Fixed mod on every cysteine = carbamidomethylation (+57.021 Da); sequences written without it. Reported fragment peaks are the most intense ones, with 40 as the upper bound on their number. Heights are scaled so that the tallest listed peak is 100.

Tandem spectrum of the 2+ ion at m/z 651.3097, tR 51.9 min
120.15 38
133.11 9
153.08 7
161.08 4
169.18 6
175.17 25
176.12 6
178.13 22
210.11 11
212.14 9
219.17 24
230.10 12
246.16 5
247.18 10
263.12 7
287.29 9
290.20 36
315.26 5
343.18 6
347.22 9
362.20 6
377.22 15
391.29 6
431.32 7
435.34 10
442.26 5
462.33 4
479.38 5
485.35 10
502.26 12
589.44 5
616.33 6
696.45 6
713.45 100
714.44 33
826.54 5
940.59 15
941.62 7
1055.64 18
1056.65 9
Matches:
#1 VFDNLPNPDDR, probability 99%
Modifications: none; Mass error: +0.1 ppm; Intensity explained: 65%; Backbone bonds with an ion: 8 of 10; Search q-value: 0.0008; Specificity: one end was not made by the enzyme; Residues the ladder does not order: V1-F2, P8-D9
Ion assignments:
120.15 38 imm. F
133.11 9 n/a
153.08 7 n/a
161.08 4 n/a
169.18 6 n/a
175.17 25 y1
176.12 6 n/a
178.13 22 n/a
210.11 11 n/a
212.14 9 n/a
219.17 24 a2
230.10 12 n/a
246.16 5 n/a
247.18 10 b2
263.12 7 n/a
287.29 9 n/a
290.20 36 y2
315.26 5 n/a
343.18 6 n/a
347.22 9 n/a
362.20 6 b3
377.22 15 n/a
391.29 6 n/a
431.32 7 n/a
435.34 10 n/a
442.26 5 n/a
462.33 4 n/a
479.38 5 n/a
485.35 10 n/a
502.26 12 y4
589.44 5 b5
616.33 6 y5
696.45 6 y6-NH3
713.45 100 y6
714.44 33 y6 M+1
826.54 5 y7
940.59 15 y8
941.62 7 y8 M+1
1055.64 18 y9
1056.65 9 y9 M+1

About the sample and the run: Peptides were generated by digestion with trypsin. The spectra were recorded with HCD fragmentation. MS2 resolution: low (0.5 m/z tolerance).